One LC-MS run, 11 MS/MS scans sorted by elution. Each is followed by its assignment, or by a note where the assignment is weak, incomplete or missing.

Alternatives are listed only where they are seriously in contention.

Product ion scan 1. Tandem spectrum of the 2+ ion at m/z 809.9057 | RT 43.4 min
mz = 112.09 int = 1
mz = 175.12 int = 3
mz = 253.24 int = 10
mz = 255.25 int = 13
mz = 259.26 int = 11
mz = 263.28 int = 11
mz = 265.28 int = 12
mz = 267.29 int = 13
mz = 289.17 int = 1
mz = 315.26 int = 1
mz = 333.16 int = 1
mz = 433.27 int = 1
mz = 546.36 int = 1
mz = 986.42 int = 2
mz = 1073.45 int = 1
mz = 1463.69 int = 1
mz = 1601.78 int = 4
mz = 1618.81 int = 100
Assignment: [TMTpro]-QLSPNGGQEDNR (strong)
Cleavages seen: 5 of 11 | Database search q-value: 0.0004
Annotation: [(112.09, "imm(R-NH3)"), (175.12, "y1"), (289.17, "y2"), (433.27, "b1"), (546.36, "b2"), (986.42, "y9"), (1073.45, "y10"), (1618.81, "p")]

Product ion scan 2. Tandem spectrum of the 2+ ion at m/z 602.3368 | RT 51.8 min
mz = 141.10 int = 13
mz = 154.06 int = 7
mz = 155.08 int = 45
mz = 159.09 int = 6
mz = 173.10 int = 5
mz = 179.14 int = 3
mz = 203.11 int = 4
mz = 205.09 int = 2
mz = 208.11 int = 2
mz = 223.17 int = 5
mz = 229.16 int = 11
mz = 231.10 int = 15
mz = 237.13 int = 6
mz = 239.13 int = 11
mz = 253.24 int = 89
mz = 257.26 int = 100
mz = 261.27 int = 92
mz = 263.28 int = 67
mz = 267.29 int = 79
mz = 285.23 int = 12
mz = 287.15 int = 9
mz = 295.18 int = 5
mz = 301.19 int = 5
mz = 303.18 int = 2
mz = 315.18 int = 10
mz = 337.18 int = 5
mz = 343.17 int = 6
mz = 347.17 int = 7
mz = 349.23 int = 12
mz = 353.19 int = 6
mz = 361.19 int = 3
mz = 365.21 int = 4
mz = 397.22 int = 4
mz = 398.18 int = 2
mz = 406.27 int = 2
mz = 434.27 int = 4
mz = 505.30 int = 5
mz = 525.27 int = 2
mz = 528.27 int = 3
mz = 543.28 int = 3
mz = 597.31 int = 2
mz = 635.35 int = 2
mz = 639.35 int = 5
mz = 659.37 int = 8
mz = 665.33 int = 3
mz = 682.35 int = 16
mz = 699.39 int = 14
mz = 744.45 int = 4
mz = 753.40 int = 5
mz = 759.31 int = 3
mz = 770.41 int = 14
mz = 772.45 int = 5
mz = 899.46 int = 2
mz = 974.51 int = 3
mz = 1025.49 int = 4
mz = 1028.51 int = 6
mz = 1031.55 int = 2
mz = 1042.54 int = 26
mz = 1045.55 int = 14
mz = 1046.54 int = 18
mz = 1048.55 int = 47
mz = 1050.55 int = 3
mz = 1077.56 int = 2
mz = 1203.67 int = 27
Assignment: [TMTpro]-EAPGLEQR (strong)
Cleavages seen: 5 of 7 | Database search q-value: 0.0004
Annotation: [(303.18, "y2"), (406.27, "a1"), (505.30, "b2"), (528.27, "y4-NH3"), (659.37, "b4"), (682.35, "y6-NH3"), (699.39, "y6"), (753.40, "y7-NH3"), (770.41, "y7"), (772.45, "b5"), (1203.67, "p")]

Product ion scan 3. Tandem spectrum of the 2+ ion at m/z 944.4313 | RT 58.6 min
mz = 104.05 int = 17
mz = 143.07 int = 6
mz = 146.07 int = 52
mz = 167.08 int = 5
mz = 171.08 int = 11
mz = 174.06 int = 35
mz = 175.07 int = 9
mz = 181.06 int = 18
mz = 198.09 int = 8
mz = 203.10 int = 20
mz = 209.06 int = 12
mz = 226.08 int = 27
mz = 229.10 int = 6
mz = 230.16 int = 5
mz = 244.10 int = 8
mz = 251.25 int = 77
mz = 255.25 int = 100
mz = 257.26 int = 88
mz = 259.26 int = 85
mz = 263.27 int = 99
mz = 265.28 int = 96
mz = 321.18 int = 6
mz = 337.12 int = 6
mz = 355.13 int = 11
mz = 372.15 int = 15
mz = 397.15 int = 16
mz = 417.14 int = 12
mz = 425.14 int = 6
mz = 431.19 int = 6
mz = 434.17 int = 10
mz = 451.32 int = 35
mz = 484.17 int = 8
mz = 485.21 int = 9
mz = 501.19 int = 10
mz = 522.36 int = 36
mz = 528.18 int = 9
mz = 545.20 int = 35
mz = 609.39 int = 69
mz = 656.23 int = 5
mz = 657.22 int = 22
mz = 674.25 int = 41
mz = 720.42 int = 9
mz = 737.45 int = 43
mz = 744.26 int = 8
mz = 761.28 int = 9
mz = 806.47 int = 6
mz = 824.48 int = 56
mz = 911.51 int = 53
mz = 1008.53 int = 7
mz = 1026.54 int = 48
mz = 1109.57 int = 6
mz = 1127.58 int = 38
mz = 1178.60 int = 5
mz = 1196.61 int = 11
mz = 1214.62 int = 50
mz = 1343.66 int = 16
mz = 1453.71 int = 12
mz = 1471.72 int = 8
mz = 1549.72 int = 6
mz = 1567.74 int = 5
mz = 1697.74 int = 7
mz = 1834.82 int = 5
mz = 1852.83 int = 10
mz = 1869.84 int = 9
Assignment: [Acetyl]-MENQESTDSSQSAK[TMTpro] (very strong)
Cleavages seen: 12 of 13 | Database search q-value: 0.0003
Annotation: [(104.05, "imm(M)"), (146.07, "a1"), (174.06, "b1"), (226.08, "int(EN-H2O)"), (244.10, "int(EN)"), (372.15, "int(ENQ)"), (417.14, "b3"), (451.32, "y1"), (501.19, "int(ENQE)"), (522.36, "y2"), (528.18, "b4-NH3"), (545.20, "b4"), (609.39, "y3"), (656.23, "b5-H2O"), (657.22, "b5-NH3"), (674.25, "b5"), (720.42, "y4-NH3"), (737.45, "y4"), (744.26, "b6-NH3"), (761.28, "b6"), (806.47, "y5-H2O"), (824.48, "y5"), (911.51, "y6"), (1008.53, "y7-H2O"), (1026.54, "y7"), (1109.57, "y8-H2O"), (1127.58, "y8"), (1196.61, "y9-H2O"), (1214.62, "y9"), (1343.66, "y10"), (1453.71, "y11-H2O"), (1471.72, "y11"), (1567.74, "y12-H2O")]

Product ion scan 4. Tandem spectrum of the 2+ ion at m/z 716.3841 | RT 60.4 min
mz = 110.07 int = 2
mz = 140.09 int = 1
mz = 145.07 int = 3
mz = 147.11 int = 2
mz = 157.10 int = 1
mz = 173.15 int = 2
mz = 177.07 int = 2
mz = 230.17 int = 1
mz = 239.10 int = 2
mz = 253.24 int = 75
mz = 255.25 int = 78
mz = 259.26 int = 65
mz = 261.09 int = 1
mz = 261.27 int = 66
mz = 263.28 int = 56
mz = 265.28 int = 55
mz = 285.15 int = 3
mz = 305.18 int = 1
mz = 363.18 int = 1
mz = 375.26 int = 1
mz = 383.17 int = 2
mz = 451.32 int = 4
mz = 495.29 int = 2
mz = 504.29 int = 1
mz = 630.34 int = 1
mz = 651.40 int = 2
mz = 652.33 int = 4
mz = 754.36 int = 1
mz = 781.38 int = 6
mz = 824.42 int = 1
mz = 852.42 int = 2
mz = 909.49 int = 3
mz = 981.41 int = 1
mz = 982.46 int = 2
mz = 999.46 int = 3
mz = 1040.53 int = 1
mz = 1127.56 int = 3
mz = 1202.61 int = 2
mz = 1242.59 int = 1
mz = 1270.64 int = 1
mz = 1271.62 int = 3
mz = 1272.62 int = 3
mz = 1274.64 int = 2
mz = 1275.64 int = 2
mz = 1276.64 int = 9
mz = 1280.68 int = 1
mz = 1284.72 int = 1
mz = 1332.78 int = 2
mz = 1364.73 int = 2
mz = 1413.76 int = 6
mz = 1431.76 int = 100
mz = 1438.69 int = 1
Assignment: [TMTpro]-SMEEAEK[TMTpro] (strong)
Cleavages seen: 6 of 6 | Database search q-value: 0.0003
Annotation: [(451.32, "y1"), (495.29, "a2"), (651.40, "y3"), (652.33, "b3"), (781.38, "b4"), (824.42, "a5"), (852.42, "b5"), (909.49, "y5"), (1040.53, "y6")]

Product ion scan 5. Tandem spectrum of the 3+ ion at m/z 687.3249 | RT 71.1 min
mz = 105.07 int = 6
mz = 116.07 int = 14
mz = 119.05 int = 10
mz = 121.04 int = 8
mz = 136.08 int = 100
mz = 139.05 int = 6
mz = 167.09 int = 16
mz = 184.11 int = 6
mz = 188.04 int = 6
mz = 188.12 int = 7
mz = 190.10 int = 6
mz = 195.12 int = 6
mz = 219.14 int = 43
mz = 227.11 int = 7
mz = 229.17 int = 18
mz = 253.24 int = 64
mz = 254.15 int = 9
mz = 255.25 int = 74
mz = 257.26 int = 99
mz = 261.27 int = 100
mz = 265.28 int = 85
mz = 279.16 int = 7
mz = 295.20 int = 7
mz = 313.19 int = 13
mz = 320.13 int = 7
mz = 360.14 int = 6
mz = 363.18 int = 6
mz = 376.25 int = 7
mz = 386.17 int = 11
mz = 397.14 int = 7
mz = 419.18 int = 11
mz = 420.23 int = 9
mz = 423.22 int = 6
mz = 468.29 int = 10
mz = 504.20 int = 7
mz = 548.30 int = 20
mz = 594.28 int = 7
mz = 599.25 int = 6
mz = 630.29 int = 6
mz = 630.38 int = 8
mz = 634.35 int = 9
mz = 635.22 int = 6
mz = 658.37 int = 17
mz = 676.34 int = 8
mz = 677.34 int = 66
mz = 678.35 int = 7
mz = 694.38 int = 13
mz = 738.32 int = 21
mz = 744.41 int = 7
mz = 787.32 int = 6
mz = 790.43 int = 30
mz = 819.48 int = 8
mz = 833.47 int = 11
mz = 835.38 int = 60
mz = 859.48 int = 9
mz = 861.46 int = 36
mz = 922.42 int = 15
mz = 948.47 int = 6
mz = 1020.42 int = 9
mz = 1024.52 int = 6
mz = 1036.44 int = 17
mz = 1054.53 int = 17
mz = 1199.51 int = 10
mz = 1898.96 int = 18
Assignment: [TMTpro]-AGDELAYNSPSAC[Carbamidomethyl]ASSR (very strong)
Cleavages seen: 9 of 16 | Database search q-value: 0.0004
Annotation: [(136.08, "imm(Y)"), (376.25, "b1"), (386.17, "int(NSPS)"), (548.30, "b3"), (677.34, "b4"), (738.32, "y7"), (790.43, "b5"), (833.47, "a6"), (835.38, "y8"), (861.46, "b6"), (922.42, "y9"), (1024.52, "b7"), (1036.44, "y10"), (1199.51, "y11")]

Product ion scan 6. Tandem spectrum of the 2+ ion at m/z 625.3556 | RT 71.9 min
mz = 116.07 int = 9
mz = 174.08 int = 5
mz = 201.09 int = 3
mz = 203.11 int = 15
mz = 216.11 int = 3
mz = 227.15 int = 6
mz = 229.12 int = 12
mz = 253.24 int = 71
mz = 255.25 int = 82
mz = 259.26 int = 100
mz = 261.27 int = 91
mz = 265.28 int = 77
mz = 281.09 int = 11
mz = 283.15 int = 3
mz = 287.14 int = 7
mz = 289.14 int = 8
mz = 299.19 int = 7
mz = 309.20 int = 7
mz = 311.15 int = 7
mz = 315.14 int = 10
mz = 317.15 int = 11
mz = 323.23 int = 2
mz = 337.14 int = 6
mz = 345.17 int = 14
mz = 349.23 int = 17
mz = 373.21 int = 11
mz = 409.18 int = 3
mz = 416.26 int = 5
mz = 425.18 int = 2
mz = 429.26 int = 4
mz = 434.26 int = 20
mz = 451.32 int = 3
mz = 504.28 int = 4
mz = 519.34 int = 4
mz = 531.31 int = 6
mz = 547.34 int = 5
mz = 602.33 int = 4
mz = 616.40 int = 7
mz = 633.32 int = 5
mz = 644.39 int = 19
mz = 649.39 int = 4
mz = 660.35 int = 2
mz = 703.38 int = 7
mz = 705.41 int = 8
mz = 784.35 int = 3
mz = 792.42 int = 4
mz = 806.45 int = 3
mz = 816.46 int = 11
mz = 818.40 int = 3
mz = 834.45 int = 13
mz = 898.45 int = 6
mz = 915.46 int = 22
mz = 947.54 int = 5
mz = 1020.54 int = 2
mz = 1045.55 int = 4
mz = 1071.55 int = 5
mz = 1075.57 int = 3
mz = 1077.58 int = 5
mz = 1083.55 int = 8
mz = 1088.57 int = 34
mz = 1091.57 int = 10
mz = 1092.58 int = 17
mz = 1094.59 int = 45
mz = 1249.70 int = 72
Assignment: [TMTpro]-ELTGELQR (strong)
Cleavages seen: 6 of 7 | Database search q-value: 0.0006
Annotation: [(416.26, "y3"), (434.26, "b1"), (519.34, "a2"), (547.34, "b2"), (602.33, "y5"), (703.38, "y6"), (705.41, "b4"), (816.46, "y7"), (834.45, "b5"), (947.54, "b6")]

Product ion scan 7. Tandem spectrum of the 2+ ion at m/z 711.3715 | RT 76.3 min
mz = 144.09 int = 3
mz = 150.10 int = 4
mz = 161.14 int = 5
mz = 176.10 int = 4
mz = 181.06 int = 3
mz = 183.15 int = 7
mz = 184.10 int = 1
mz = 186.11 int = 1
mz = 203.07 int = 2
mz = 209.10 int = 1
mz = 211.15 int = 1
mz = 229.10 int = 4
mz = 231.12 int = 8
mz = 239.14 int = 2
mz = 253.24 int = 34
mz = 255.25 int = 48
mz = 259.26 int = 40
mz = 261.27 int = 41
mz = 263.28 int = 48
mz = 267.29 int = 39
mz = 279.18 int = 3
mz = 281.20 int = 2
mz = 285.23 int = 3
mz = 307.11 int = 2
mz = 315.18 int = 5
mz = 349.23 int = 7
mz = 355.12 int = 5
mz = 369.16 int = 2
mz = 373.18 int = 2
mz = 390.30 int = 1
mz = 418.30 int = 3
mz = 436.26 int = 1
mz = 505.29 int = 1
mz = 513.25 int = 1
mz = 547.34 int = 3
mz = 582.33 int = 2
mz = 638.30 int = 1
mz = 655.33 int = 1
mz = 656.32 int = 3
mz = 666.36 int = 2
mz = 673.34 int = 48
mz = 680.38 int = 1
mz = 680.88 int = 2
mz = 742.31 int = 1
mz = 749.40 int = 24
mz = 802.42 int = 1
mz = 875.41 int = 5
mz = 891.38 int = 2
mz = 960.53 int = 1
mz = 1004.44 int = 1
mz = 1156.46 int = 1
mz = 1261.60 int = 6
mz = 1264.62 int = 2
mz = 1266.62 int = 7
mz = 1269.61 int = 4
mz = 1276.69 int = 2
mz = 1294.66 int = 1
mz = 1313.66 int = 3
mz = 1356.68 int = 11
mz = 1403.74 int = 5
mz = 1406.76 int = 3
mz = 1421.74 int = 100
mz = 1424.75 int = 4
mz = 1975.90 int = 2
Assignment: [TMTpro]-LESDPIC[Carbamidomethyl]QR (strong)
Cleavages seen: 3 of 8 | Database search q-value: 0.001
Annotation: [(390.30, "a1"), (418.30, "b1"), (547.34, "b2"), (656.32, "y5-NH3"), (673.34, "y5"), (749.40, "b4"), (875.41, "y7"), (1004.44, "y8"), (1421.74, "p")]

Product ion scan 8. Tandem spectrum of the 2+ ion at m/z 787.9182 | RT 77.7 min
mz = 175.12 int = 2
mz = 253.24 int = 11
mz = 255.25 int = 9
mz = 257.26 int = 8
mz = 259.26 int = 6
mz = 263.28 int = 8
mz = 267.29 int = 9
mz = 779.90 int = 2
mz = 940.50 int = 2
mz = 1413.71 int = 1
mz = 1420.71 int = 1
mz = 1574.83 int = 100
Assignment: [TMTpro]-NSEPEEIIPSR (weak)
Annotation: [(175.12, "y1"), (940.50, "y8"), (1574.83, "p")]

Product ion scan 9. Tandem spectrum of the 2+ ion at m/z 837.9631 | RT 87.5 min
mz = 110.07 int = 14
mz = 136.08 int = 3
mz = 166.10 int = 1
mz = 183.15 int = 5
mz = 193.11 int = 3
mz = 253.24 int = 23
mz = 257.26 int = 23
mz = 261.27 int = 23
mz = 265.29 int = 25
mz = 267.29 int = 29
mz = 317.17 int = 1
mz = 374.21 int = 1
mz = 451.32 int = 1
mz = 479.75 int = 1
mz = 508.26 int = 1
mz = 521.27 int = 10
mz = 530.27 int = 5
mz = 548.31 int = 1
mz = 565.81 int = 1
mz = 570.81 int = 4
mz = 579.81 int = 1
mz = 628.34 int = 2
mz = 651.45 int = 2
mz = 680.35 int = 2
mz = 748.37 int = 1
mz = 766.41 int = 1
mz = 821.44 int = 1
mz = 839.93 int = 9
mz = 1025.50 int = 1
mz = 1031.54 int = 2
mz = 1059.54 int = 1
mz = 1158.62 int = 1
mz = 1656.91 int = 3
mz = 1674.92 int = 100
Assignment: [TMTpro]-DQEAFETVK[TMTpro] (strong)
Cleavages seen: 4 of 8 | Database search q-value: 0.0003
Annotation: [(451.32, "y1"), (628.34, "y8²⁺"), (651.45, "y3"), (748.37, "b4"), (1674.92, "p")]

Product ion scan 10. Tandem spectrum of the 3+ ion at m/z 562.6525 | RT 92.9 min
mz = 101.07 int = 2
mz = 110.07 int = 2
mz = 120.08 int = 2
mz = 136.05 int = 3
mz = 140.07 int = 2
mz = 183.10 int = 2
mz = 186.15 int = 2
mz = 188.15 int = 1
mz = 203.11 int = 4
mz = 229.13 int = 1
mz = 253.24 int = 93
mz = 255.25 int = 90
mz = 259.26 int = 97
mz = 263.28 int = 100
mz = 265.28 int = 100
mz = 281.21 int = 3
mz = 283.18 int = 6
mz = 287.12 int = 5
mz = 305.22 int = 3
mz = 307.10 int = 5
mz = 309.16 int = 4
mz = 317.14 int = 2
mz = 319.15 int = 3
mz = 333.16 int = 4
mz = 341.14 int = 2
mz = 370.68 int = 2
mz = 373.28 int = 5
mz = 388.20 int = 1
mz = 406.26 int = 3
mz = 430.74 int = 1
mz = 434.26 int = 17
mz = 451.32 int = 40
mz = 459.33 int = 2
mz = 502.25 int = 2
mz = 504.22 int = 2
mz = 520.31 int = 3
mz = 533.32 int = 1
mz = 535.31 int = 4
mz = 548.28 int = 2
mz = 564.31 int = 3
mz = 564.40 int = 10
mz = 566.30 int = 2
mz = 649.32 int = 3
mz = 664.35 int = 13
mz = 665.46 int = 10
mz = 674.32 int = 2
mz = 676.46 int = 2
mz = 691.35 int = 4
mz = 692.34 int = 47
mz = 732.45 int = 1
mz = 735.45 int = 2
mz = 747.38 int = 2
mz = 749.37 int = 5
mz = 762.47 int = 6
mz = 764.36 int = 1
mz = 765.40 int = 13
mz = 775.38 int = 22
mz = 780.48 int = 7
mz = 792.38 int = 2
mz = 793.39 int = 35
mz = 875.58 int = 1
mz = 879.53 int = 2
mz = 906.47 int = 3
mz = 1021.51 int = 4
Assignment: [TMTpro]-EEETLDTIK[TMTpro] (very strong)
Cleavages seen: 7 of 8 | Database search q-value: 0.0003
Annotation: [(305.22, "whole tag"), (406.26, "a1"), (434.26, "b1"), (451.32, "y1"), (535.31, "a2"), (564.40, "y2"), (664.35, "a3"), (665.46, "y3"), (674.32, "b3-H2O"), (692.34, "b3"), (762.47, "y4-H2O"), (765.40, "a4"), (775.38, "b4-H2O"), (780.48, "y4"), (793.39, "b4"), (906.47, "b5"), (1021.51, "b6")]

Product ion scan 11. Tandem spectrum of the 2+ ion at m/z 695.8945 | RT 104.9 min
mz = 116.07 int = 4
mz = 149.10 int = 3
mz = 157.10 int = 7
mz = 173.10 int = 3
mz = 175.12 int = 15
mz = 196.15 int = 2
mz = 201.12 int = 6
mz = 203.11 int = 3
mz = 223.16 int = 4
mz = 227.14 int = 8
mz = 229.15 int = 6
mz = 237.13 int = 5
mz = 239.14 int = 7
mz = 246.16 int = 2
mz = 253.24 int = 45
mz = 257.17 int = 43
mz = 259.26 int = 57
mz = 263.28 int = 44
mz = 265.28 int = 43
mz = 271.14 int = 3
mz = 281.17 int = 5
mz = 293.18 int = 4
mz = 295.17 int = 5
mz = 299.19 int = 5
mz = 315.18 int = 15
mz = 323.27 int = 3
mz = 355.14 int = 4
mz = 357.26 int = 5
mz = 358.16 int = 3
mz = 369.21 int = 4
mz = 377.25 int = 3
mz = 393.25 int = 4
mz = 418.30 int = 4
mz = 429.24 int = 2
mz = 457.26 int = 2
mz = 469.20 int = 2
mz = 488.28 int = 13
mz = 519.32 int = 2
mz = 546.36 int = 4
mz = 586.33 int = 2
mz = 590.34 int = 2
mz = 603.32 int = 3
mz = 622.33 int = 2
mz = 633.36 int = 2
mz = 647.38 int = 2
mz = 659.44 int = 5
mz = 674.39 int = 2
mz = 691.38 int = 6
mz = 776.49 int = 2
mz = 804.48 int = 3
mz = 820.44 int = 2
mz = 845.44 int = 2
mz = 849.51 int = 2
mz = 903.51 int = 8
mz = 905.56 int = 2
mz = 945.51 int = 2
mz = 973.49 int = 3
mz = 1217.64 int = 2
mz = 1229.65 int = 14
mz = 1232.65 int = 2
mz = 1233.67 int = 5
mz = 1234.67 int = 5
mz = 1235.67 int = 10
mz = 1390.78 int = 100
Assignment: [TMTpro]-LQIEDLEAR (strong)
Cleavages seen: 7 of 8 | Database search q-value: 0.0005
Annotation: [(175.12, "y1"), (246.16, "y2"), (358.16, "y6-NH3²⁺"), (418.30, "b1"), (488.28, "y4"), (546.36, "b2"), (603.32, "y5"), (659.44, "b3"), (845.44, "y7"), (903.51, "b5"), (973.49, "y8"), (1390.78, "p")]

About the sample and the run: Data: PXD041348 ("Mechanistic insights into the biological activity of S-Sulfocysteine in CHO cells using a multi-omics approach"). Sample from Cricetulus griseus. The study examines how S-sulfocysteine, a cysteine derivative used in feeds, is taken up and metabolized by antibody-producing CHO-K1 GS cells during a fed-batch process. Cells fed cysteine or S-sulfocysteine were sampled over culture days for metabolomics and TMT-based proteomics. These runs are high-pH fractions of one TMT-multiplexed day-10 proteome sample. Recorded for this sample: run type: fraction series; strain: CHO-K1 GS; material: cells; extract: tryptic peptides, high pH reversed-phase fraction; fraction: fraction 1. The protease used was trypsin. Analysis was carried out on timsTOF Pro.